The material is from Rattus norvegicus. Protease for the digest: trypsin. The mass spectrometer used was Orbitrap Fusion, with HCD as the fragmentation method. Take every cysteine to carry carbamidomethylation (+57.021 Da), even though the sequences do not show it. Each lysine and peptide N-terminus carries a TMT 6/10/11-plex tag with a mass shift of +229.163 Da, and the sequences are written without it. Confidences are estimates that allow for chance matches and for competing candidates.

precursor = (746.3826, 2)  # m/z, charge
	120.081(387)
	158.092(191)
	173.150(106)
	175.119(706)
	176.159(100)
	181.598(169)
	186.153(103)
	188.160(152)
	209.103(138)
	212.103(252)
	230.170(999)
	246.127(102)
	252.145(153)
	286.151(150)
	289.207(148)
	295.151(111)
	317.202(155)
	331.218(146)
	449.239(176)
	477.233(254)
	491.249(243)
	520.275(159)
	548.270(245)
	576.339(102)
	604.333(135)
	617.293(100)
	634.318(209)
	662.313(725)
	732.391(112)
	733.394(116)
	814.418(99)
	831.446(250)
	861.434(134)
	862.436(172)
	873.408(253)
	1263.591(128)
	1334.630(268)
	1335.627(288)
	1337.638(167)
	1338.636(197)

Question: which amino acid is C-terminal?
R, that is, arginine.

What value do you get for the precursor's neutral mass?
The m/z less the proton mass (1.00728), all multiplied by 2, is 1490.751 Da.

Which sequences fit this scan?
TCIQEFTAHR (0.99)

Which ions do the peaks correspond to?
230.170 (intact tag), 175.119 (y(1)), 120.081 (Imm-F), 491.249 (b(2)), 158.092 (y(1)-NH3), 331.218 (b(1)), 604.333 (b(3)), 861.434 (b(5)), 732.391 (b(4)), 295.151 (y(2)-NH3), 576.339 (a(3))
Likely also present: SCANPNLGFQR, charge 2, m/z 746.88; its peaks: 477.233 (b(2)), 548.270 (b(3)), 662.313 (b(4)), 831.446 (y(7)), 873.408 (b(6))